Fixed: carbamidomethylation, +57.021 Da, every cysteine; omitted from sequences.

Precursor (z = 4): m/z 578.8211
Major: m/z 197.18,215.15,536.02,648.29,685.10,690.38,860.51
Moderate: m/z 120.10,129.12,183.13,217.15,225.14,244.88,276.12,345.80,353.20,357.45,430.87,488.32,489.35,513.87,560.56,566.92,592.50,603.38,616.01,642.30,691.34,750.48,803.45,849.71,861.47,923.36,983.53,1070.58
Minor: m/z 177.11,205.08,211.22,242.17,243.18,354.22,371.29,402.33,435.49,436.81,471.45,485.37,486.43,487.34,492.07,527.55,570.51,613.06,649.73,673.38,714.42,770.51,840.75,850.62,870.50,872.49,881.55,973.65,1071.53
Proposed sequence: EIQPFGTLKDLPLGLSDNARK - near certain
PTMs: none | Monoisotopic mass: 2311.2536 Da | Precursor error: +0.7 ppm | Observed mass: 2311.255 Da
Marked peaks: 120.10 (F immonium), 129.12 (y1-H2O+), 215.15 (a2+), 225.14 (b2-H2O+), 244.88 (y4++), 345.80 (y6++), 353.20 (b3-H2O+), 371.29 (b3+), 402.33 (y7++), 430.87 (y8++), 488.32 (y4+), 536.02 (y10++), 566.92 (y16+++), 592.50 (y11++), 603.38 (y5+), 616.01 (y17+++), 648.29 (y18+++), 673.38 (y6-NH3+), 690.38 (y6+), 691.34 (y6+ isotope), 770.51 (y14++), 803.45 (y7+), 849.71 (y16++), 860.51 (y8+), 861.47 (y8+ isotope), 923.36 (y17++), 973.65 (y9+), 1070.58 (y10+), 1071.53 (y10+ isotope)

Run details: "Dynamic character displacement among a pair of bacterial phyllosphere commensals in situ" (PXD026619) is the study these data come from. Species listed for the study: Rhizobium sp. Leaf68 and Sphingomonas sp. Leaf257. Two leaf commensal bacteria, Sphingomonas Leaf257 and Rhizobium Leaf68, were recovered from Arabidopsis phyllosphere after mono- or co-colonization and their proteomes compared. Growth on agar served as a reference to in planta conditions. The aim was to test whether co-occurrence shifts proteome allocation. Digestion protease: trypsin. Fragmentation was carried out by HCD, with Orbitrap Fusion as the instrument. Fragment tolerance: 0.5 m/z.